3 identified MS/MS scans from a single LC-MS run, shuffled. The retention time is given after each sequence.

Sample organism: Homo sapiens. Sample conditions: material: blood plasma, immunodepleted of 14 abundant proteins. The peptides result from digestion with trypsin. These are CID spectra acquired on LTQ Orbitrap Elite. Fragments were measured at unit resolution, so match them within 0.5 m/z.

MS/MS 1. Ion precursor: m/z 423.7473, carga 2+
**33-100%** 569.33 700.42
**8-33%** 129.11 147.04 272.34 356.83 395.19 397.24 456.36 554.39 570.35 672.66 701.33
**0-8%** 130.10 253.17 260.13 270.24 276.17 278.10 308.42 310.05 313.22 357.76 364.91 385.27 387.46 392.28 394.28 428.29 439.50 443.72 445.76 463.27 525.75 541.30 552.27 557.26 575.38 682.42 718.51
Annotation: y_1 +K at 147.04, y_2 +M at 278.10, y_5 +IAL at 575.38, b_2 +RD at 272.34, b_3 +I at 385.27, b_4 +A at 456.36, b_5 +L at 569.33, b_6 +M at 700.42, y_2-H2O at 260.13, b_5-NH3 at 552.27, b_6-H2O at 682.42, a_4 at 428.29, a_1 or y_1-H2O at 129.11, b_5 isotope at 570.35, b_6 isotope at 701.33
Likeliest peptide: RDIALMK
Confidence in the match: 0.98
Close rivals: none
RT: 46.6 min

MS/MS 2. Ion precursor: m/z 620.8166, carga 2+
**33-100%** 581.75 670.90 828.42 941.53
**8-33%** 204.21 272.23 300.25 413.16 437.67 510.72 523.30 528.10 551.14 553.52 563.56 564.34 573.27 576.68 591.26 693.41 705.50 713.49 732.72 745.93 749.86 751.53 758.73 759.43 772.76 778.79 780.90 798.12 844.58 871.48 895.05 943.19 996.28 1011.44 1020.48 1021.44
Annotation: y_5 at 553.52, y_6 +C(cam) at 713.49, y_7 +D at 828.42, y_8 +I at 941.53, y_9++ +W at 564.34, b_2 +IW at 300.25, b_3 +I at 413.16, a_2 at 272.23
Likeliest peptide: IWIDC(cam)GIHAR
Confidence in the match: 0.99
Close rivals: none
RT: 50.5 min

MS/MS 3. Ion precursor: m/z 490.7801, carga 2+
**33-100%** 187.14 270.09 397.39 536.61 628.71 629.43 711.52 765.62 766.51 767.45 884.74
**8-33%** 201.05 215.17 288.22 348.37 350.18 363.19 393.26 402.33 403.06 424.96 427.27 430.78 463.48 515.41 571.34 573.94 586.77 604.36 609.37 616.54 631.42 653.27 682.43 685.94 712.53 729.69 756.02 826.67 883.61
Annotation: y_2 +LR at 288.22, y_4 +NL at 515.41, y_6 +PV at 711.52, y_7 +D at 826.67, y_8 +G at 883.61, b_3 +PGD at 270.09, y_6 isotope at 712.53
Likeliest peptide: PGDPVNLLR
Confidence in the match: 0.99
Close rivals: none
RT: 59.1 min